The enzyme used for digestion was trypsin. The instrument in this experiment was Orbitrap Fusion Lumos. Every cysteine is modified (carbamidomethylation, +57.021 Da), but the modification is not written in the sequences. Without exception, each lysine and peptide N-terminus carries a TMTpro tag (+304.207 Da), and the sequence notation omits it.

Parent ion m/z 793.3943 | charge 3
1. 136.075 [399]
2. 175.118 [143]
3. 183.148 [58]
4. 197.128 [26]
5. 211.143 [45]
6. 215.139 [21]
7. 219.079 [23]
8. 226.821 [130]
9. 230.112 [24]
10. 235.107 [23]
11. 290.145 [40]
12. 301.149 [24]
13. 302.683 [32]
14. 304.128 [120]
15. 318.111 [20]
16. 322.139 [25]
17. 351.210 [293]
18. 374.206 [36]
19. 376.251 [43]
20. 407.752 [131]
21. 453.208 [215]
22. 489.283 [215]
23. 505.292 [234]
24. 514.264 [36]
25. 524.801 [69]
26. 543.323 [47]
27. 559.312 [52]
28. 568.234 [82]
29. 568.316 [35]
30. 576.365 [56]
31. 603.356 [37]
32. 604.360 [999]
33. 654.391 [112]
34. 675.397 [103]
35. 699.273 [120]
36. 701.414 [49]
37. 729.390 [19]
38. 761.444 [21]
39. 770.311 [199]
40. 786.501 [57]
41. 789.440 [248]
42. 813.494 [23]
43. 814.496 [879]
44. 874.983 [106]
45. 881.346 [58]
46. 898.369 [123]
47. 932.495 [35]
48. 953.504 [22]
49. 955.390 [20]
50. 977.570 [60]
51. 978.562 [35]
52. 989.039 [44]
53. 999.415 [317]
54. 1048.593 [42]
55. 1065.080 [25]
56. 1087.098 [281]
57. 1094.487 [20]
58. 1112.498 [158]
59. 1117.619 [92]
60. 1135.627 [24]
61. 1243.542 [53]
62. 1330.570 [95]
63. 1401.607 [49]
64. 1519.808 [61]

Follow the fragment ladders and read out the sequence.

The precursor ion (m/z 793.3943, charge 3+) has a neutral mass of 2377.161 Da.

y ladder (C-terminus first), start = water + proton (19.018):
y1 175.118: +156.100 = R
y2 290.145: +115.027 = D
y3 453.208: +163.063 = Y
y4 568.234: +115.026 = D
y5 699.273: +131.039 = M
y6 770.311: +71.038 = A
y7 898.369: +128.058 = Q
y8 999.415: +101.046 = T
y9 1112.498: +113.083 = L/I
y10 1243.542: +131.044 = M
y11 1330.570: +87.028 = S
y12 1401.607: +71.037 = A
Step from the final y ion to the whole peptide (MH+): 976.56 = residues left unassigned

The b ions, taken from the N-terminus, build up from a proton (1.007):
b1 376.251: +375.244 = A with the terminal +304.21
b2 505.292: +129.041 = E
b3 604.360: +99.068 = V
b4 701.414: +97.054 = P
b5 814.496: +113.082 = L/I
b7 1048.593: +234.097 = a mass that would fit A + Y, or F + S, or H + P
b8 1135.627: +87.034 = S

The complement of y 1401.607 lies 163.07 from b 814.496: Y

The matched peptide is AEVPLYASMLTQAMDYDR, calculated mass 2377.162 Da. The steps do not tell L from I, so the letters chosen there are not shown by the ladders.

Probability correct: 99%
Assigned peaks:
b3 604.360
b5 814.496
immonium Y 136.075
y8 999.415
b2 505.292
y3 453.208
y6 770.311
y9 1112.498
y1 175.118
y7 898.369
int(YAS-H2O) 304.128
y5 699.273
y11 1330.570
b8-H2O 1117.619
y4 568.234
y7-NH3 881.346
int(PL-CO) 183.148
a5 786.501
a3 576.365
y10 1243.542
y12 1401.607
b4 701.414
int(PL) 211.143
b1 376.251
b7 1048.593
y2 290.145
int(PLY) 374.206
int(VP) 197.128
int(YAS) 322.139
b8 1135.627
int(TQ) 230.112
int(TQA) 301.149
int(YA) 235.107
int(SM) 219.079
int(LT) 215.139
int(AMD) 318.111
y9-H2O 1094.487